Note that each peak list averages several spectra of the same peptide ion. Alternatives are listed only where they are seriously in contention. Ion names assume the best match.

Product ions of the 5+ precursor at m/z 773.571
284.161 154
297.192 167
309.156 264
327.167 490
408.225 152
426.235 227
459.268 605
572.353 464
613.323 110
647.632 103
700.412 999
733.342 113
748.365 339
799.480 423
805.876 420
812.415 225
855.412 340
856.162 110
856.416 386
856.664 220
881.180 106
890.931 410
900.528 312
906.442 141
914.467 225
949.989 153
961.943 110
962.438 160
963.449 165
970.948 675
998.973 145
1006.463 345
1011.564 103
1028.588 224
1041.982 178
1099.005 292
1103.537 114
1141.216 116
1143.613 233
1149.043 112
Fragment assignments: y4 = 459.268; y5 = 572.353; y6 = 700.412; y7 = 799.480; y8 = 900.528; y9 = 1028.588; y10 = 1143.613; y9-NH3 = 1011.564
Best hit: PTTVN[Deamidated]GGTVH[Phospho]FKGEVVN[Deamidated]AAC[Carbamidomethyl]AVDAGSVDQTVQLGQVR (confidence 0.60); another sequence or form (confidence 0.40)

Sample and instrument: This one is from Escherichia coli. Which fragmentation method? HCD.